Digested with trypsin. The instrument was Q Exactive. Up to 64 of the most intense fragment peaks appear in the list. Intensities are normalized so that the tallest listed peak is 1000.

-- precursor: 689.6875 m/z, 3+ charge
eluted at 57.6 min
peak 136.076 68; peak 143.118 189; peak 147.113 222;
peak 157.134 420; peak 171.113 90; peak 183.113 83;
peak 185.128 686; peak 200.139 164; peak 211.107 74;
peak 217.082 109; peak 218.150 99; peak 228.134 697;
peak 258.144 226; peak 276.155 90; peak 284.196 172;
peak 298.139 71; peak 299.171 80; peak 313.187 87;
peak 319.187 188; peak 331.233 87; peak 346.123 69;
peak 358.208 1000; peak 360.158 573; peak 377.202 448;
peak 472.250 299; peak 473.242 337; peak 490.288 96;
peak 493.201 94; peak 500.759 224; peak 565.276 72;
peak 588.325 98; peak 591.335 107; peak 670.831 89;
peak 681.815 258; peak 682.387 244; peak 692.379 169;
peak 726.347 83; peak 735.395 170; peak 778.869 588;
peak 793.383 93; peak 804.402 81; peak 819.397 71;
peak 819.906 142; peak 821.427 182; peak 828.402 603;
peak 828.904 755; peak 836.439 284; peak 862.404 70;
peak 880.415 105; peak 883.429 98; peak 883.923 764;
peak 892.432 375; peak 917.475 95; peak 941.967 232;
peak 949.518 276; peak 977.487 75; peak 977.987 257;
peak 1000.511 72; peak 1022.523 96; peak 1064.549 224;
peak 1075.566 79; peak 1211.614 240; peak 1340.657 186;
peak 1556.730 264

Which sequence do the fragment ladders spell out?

The neutral mass calculated from the precursor m/z 689.6875 and charge 3+ is 2066.041 Da.

y ladder as read from the C-terminus, with water plus a proton (19.018) as the base:
y1 147.113: +128.095 = K
y2 276.155: +129.042 = E
y3 377.202: +101.047 = T
y4 490.288: +113.086 = L/I
y5 591.335: +101.047 = T
y6 692.379: +101.044 = T
y7 821.427: +129.048 = E
y8 949.518: +128.091 = K
y9 1064.549: +115.031 = D
y10 1211.614: +147.065 = F
y11 1340.657: +129.043 = E
y13 1556.730: +216.073 = a gap that fits D + T, or E + S (order open)
Subtracting the last y ion from MH+: 510.32 = a stretch that the mass alone does not identify

b ladder, starting at 1.007 for a proton, read from the N-terminus:
b2 185.128: +184.121 = a gap that fits A + L/I (order open)
b3 284.196: +99.068 = V

Joining the ladders at b 284.196 and y 1556.730: 227.13 = a gap that fits A + R, or L/I + N, or Q + V (order open)

Reading, N- to C-terminus: <gap 184.121>V<gap 227.13><gap 216.073>EFDKETTLTEK (unresolved stretches are given as masses). L stands for leucine or isoleucine, which have the same mass.

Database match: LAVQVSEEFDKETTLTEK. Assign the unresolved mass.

- LA: calculated 184.121, observed 184.121
- QV: calculated 227.127, observed 227.13
- SE: calculated 216.075, observed 216.073
Whole peptide: calculated 2066.042 Da, measured 2066.041.

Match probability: 99%
Peak assignments: 883.923 = y15-NH3²⁺ | 828.904 = y14²⁺ isotope | 228.134 = internal-VQ | 185.128 = b2 | 828.402 = y14²⁺ | 778.869 = y13²⁺ | 377.202 = y3 | 157.134 = a2 | 892.432 = y15²⁺ | 949.518 = y8 | 1556.730 = y13 | 1211.614 = y10 | 941.967 = y16²⁺ | 258.144 = y2-H2O | 1064.549 = y9 | 147.113 = y1 | 143.118 = internal-AV-CO | 1340.657 = y11 | 821.427 = y7 | 284.196 = b3 | 692.379 = y6 | 200.139 = internal-VQ-CO | 217.082 = internal-SE | 591.335 = y5 | 883.429 = y15-H2O²⁺ | 490.288 = y4 | 276.155 = y2 | 171.113 = internal-AV | 670.831 = y11²⁺ | 726.347 = y12-H2O²⁺ | 804.402 = y7-NH3 | 299.171 = internal-AVQ | 977.487 = y17²⁺ | 819.397 = y14-H2O²⁺ | 346.123 = internal-SEE